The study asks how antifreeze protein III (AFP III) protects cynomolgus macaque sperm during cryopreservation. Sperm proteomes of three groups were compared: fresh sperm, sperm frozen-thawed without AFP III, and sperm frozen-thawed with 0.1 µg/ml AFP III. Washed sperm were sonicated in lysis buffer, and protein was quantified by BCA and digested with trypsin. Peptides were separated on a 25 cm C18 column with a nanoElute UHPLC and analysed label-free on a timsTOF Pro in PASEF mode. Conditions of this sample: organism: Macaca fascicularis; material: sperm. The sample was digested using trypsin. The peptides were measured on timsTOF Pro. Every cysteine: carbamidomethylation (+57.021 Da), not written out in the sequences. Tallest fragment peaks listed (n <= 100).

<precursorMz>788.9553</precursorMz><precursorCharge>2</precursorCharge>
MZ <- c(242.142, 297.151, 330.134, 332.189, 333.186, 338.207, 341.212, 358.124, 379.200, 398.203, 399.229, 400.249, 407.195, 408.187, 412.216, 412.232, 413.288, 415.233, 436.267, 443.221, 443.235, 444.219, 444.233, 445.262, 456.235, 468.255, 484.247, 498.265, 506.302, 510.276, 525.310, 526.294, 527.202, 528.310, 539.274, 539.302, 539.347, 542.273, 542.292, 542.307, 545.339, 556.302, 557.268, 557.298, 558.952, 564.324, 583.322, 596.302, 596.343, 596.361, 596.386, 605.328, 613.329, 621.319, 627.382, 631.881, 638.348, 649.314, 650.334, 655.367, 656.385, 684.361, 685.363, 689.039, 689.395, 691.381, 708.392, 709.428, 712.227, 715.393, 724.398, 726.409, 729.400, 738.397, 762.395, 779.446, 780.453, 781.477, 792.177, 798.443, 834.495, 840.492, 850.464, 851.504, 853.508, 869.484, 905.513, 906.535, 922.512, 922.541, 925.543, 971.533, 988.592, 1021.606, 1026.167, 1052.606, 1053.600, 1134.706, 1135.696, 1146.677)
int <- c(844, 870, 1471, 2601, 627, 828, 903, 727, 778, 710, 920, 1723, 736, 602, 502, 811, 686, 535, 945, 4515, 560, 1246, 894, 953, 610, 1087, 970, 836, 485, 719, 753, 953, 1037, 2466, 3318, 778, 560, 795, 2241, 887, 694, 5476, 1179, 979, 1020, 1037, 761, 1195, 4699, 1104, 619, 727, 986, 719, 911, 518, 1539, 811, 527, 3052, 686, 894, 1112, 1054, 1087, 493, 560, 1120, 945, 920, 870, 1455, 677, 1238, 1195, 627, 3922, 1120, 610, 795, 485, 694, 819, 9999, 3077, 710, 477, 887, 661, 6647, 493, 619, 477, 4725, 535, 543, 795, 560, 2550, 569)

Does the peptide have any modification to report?
No.

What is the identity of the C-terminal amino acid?
The residue is lysine (K).

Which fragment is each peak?
412.232 = y3 +HQK, 525.310 = y4 +L, 596.343 = y5 +A, 709.428 = y6 +L, 851.504 = y8 +AA, 922.541 = y9 +A, 1021.606 = y10 +V, 1134.706 = y11 +L, 631.881 = y12++ +Q, 443.221 = b4, 556.302 = b5 +L, 655.367 = b6 +V, 726.409 = b7 +A, 1052.606 = b11, 905.513 = y9-NH3, 297.151 = b3-H2O, 539.274 = b5-NH3, 638.348 = b6-NH3, 708.392 = b7-H2O, 779.446 = b8-H2O, 850.464 = b9-H2O, 528.310 = a5, 627.382 = a6, 780.453 = prec-NH3++

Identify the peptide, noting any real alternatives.
ISNQLVAAALALHQK
Conf.: 99%

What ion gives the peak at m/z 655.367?
The peak at m/z 655.367 is assigned to b6, which represents the first 6 residues (ISNQLV), charge 1+.

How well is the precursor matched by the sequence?
We calculate m/z 788.9621, so the error is -8.6 ppm.

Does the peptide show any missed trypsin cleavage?
Missed cleavages: none.

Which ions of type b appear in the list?
b4, b5, b6, b7 and b11.